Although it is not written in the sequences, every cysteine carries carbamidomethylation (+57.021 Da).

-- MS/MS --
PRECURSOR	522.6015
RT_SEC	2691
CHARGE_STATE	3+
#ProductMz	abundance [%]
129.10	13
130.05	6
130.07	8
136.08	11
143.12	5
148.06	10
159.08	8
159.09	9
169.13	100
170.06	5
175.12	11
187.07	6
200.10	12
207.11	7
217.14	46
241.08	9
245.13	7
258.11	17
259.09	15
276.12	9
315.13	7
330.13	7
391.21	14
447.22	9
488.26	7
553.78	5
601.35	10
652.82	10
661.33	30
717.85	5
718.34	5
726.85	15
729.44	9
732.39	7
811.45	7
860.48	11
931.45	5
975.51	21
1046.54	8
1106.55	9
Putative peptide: LMSFRPIKMDAQE (secure)
Molecular formula: C68H112N18O20S2
Calculated mass: 1564.7742 Da
Cleavages seen: 6 of 12
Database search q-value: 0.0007
Protein: Beta-crystallin B1 (CRYBB1, P53674)
Protein positions: 136-148
Taxon: Homo sapiens
Precursor neutral mass: 1564.783 Da
Termini: one end was not made by the enzyme
Residues whose order the peaks leave open: S3-R5, I7-A11
Fragment annotation: y1 (148.06) | y2 (276.12) | y8 (931.45) | y11^2+ (661.33) | y12^2+ (726.85) | b2 (245.13) | b6 (732.39) | y1-H2O (130.05) | y2-H2O (258.11) | y2-NH3 (259.09) | y3-NH3 (330.13) | y11-NH3^2+ (652.82) | y12-H2O^2+ (717.85) | y12-NH3^2+ (718.34) | a2 (217.14) | internal DAQ (315.13) | internal SFR (391.21) | internal SFRP (488.26)

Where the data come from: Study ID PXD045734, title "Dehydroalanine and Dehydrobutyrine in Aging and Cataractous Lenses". The specimen is from Homo sapiens. Sample conditions: material: lens fiber cells; extract: urea-insoluble fraction; lens region: cortex. For digestion, trypsin was used. Instrument and fragmentation method: Q Exactive, HCD.